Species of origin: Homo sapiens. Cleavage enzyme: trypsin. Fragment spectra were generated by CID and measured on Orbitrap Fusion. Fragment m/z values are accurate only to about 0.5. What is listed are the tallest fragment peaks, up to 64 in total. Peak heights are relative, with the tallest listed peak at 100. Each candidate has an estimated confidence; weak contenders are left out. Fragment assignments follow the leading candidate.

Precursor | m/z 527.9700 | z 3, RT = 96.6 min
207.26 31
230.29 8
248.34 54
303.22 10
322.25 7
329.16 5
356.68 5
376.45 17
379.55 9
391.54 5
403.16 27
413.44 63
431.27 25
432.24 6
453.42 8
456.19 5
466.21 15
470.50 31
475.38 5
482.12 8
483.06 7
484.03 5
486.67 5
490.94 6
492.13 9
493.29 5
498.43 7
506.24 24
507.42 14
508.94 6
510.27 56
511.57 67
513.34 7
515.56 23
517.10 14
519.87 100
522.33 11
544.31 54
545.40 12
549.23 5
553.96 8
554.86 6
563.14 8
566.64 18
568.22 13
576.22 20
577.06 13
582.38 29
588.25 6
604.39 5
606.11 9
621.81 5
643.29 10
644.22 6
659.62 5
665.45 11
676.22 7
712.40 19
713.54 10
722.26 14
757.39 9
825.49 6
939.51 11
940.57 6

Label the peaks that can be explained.
303.22 -> y2, 322.25 -> y5++, 379.55 -> y6++, 413.44 -> b5++, 431.27 -> y3, 432.24 -> y3 13C, 470.50 -> b6++, 519.87 -> b7++, 522.33 -> p-H2O+++, 544.31 -> y4, 545.40 -> y4 13C, 549.23 -> b3, 576.22 -> b8++, 643.29 -> y5, 712.40 -> b4, 713.54 -> b4 13C, 757.39 -> y6, 825.49 -> b5, 939.51 -> b6, 940.57 -> b6 13C

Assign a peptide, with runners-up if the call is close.
(+229.16)-ATFYLNVLQQR
Match confidence: 0.99